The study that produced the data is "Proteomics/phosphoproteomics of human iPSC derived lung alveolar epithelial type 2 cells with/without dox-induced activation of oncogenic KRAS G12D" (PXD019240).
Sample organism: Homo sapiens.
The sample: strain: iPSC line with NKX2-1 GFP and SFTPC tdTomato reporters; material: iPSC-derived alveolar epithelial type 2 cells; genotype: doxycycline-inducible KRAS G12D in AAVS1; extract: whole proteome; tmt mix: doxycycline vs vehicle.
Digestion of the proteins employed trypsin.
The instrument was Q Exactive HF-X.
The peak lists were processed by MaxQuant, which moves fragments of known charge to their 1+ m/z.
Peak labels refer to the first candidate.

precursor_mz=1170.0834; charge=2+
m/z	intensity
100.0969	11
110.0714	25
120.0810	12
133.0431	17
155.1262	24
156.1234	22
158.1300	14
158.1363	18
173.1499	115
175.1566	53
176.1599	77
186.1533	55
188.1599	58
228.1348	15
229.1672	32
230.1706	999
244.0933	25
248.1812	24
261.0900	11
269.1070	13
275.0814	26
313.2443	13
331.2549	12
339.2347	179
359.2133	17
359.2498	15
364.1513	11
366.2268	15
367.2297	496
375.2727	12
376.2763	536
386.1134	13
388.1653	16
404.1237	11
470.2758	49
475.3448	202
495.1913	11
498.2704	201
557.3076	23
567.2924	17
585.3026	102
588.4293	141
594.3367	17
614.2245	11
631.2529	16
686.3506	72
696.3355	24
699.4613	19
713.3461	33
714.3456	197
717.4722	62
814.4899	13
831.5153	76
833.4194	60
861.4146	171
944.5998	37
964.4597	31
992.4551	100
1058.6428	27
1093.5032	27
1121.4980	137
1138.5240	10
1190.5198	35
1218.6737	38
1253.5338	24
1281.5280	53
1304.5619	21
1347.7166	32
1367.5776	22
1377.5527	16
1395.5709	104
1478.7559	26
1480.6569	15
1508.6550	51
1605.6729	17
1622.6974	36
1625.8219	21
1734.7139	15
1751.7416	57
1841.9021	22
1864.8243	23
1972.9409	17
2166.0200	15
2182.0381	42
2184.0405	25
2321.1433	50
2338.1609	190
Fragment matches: 230.1706 intact tag; 376.2763 y1; 367.2297 b1; 475.3448 y2; 498.2704 b2; 714.3456 b4; 339.2347 a1; 861.4146 b5; 588.4293 y3; 1121.4980 b7; 1395.5709 b9; 585.3026 b3; 992.4551 b6; 831.5153 y5; 686.3506 a4; 717.4722 y4; 833.4194 a5; 1751.7416 b12; 1281.5280 b8; 1508.6550 b10; 470.2758 a2; 1218.6737 y8; 944.5998 y6; 1622.6974 b11; 1347.7166 y9; 964.4597 a6; 1058.6428 y7; 1093.5032 a7; 1478.7559 y10; 275.0814 internal-C(+57.02)N; 110.0714 imm. H; 244.0933 internal-NE; 1253.5338 a8; 696.3355 b4-H2O; 557.3076 a3; 1864.8243 b13; 1841.9021 y13; 1367.5776 a9; 1625.8219 y11; 699.4613 y4-H2O; 1972.9409 y14; 133.0431 imm. C(cam); 1605.6729 b11-NH3; 567.2924 b3-H2O; 1377.5527 b9-H2O; 388.1653 internal-C(+57.02)NL; 228.1348 internal-NL; 1734.7139 b12-NH3; 359.2498 y1-NH3; 1480.6569 a10; 386.1134 internal-EC(+57.02)N-H2O; 814.4899 y5-NH3; 120.0810 imm. F; 364.1513 internal-SEF; 261.0900 internal-ME; 404.1237 internal-EC(+57.02)N; 495.1913 internal-MSEF
Match: (+229.16)-HMSEFMEC(+57.02)NLNELVK(+229.16) - 0.99
Modified residues: a TMT 6/10/11-plex tag on the N-terminus, carbamidomethylation on C8 and a TMT 6/10/11-plex tag on K15
Elemental formula: C95[13C]8H165N23[15N]2O30S3
Theoretical neutral mass: 2338.1525 Da
Bond coverage: 14 of 14
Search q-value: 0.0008
Protein's organism: Homo sapiens